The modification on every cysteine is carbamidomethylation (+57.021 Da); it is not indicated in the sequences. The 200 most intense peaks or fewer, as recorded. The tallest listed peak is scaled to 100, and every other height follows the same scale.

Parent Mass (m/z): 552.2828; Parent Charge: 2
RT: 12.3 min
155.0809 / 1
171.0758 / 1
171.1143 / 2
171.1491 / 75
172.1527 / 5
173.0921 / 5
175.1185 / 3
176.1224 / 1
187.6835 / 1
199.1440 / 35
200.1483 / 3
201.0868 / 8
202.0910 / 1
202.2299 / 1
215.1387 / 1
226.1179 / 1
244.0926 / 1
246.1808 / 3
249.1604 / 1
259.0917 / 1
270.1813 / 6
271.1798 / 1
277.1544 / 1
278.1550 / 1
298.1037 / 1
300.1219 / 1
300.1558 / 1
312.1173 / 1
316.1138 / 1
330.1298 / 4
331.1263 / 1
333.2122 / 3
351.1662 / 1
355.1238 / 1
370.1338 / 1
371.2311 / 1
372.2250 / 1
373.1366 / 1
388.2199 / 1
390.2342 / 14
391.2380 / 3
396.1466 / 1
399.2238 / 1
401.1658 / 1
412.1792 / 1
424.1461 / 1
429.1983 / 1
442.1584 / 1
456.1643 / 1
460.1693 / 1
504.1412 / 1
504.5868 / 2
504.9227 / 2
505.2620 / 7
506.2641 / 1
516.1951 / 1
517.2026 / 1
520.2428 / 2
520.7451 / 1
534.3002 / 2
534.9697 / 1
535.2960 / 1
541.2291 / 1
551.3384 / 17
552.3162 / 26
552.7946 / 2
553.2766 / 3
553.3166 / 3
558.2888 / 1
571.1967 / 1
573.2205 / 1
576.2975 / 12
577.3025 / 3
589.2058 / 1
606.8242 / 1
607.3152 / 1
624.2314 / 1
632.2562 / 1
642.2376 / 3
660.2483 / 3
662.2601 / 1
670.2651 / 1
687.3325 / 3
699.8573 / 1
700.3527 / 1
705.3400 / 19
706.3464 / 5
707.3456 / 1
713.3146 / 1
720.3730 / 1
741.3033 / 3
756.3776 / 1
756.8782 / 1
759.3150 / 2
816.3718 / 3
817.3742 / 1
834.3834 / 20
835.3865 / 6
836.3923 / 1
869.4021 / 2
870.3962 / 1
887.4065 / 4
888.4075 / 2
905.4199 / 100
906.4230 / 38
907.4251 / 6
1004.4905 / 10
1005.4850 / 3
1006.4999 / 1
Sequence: VVAEEADGSVK
Conf.: 0.99
Modifications: none
Monoisotopic mass: 1102.5506 Da
Precursor mass error: +0.4 ppm
Bonds covered: 9 of 10
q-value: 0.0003
Peak assignments:
internal VA	171.1143
a2	171.1491
a2+i	172.1527
internal AE-28	173.0921
b2	199.1440
b2+i	200.1483
internal AE	201.0868
internal AE+i	202.0910
internal ADG	244.0926
y2	246.1808
internal EE	259.0917
b3	270.1813
internal EAD-18	298.1037
internal VAE	300.1558
internal AEE-18	312.1173
internal EAD	316.1138
internal AEE	330.1298
internal ADGS	331.1263
y3	333.2122
a4	371.2311
y4-18	372.2250
internal EADG	373.1366
y4	390.2342
y4+i	391.2380
b4	399.2238
internal AEEA	401.1658
internal VAEE	429.1983
y5	505.2620
y5+i	506.2641
y6-18	558.2888
y6	576.2975
y6+i	577.3025
y7-18	687.3325
y7	705.3400
y7+i	706.3464
y7+2i	707.3456
y8-18	816.3718
y8-18+i	817.3742
y8	834.3834
y8+i	835.3865
y8+2i	836.3923
y9-18	887.4065
y9-18+i	888.4075
y9	905.4199
y9+i	906.4230
y9+2i	907.4251
y10	1004.4905
y10+i	1005.4850

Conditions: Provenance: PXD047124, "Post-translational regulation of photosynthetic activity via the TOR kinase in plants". Sample from Nicotiana benthamiana. Recorded for this sample: material: leaf. Proteolysis was carried out with trypsin. Spectra were recorded on Q Exactive using HCD fragmentation.